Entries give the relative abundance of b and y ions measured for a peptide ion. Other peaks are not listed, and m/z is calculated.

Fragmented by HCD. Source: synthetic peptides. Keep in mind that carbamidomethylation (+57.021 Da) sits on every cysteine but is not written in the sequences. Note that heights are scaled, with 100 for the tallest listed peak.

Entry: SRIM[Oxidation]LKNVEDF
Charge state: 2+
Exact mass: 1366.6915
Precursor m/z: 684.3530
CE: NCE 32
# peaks
166.086: 51% <y1>; 244.140: 13% <b2>; 281.113: 39% <y2>; 357.224: 8% <b3>; 373.223: 10% <b6^2>; 410.156: 11% <y3>; 430.245: 51% <b7^2>; 479.779: 43% <b8^2>
504.260: 32% <b4>; 509.224: 4% <y4>; 544.300: 39% <b9^2>; 601.814: 100% <b10^2>; 617.344: 61% <b5>; 623.267: 3% <y5>; 745.439: 60% <b6>; 751.362: 10% <y6>
859.482: 31% <b7>; 864.446: 4% <y7>; 958.550: 21% <b8>; 1011.482: 2% <y8>; 1087.593: 12% <b9>; 1124.566: 2% <y9>; 1202.620: 4% <b10>

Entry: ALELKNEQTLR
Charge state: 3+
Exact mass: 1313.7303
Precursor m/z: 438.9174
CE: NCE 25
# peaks
175.119: 4% <y1>; 185.128: 28% <b2>; 288.203: 3% <y2>; 314.171: 3% <b3>; 389.251: 9% <y3>; 444.749: 22% <y7^2>; 501.291: 43% <y8^2>; 517.309: 6% <y4>
565.812: 100% <y9^2>; 622.354: 15% <y10^2>; 646.352: 5% <y5>; 760.395: 18% <y6>; 888.490: 3% <y7>

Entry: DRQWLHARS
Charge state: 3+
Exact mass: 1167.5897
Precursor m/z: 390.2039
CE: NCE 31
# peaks
235.627: 34% <y4^2>; 262.151: 6% <y2>; 272.135: 15% <b2>; 292.169: 4% <y5^2>; 293.640: 6% <b4^2>; 333.188: 55% <y3>; 400.194: 31% <b3>; 418.712: 2% <b6^2>
454.230: 4% <b7^2>; 470.247: 100% <y4>; 583.331: 14% <y5>; 586.273: 47% <b4>; 699.357: 16% <b5>

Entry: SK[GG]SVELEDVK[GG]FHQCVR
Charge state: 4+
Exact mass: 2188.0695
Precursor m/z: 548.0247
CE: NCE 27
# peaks
175.119: 5% <y1>; 258.642: 2% <b4^2>; 323.164: 5% <b5^2>; 330.177: 8% <b2>; 379.706: 2% <b6^2>; 396.542: 3% <y8^3>; 417.209: 9% <b3>; 423.706: 6% <y6^2>
434.218: 6% <y3>; 434.884: 7% <y9^3>; 444.227: 2% <b7^2>; 477.898: 3% <y10^3>; 515.593: 11% <y11^3>; 516.278: 16% <b4>; 544.775: 31% <y7^2>; 562.277: 8% <y4>
594.309: 31% <y8^2>; 620.640: 3% <y14^3>; 645.320: 48% <b5>; 651.822: 100% <y9^2>; 699.336: 16% <y5>; 701.353: 2% <y15^3>; 716.344: 83% <y10^2>; 758.404: 22% <b6>
772.886: 37% <y11^2>; 837.407: 21% <y12^2>; 846.404: 15% <y6>; 887.447: 2% <b7>; 930.457: 2% <y14^2>; 1002.474: 4% <b8>; 1088.542: 3% <y7>

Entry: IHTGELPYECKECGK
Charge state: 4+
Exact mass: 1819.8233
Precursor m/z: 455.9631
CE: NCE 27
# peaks
147.113: 1% <y1>; 204.134: 2% <y2>; 251.150: 11% <b2>; 269.635: 3% <b5^2>; 326.177: 1% <b6^2>; 352.198: 2% <b3>; 364.165: 3% <y3>; 390.835: 48% <y9^3>
391.170: 28% <y6^2>; 409.219: 2% <b4>; 455.691: 5% <y7^2>; 493.208: 4% <y4>; 537.223: 26% <y8^2>; 538.262: 50% <b5>; 585.750: 100% <y9^2>; 621.302: 3% <y5>
642.292: 2% <y10^2>; 651.346: 13% <b6>; 781.333: 7% <y6>; 910.376: 10% <y7>; 1073.439: 5% <y8>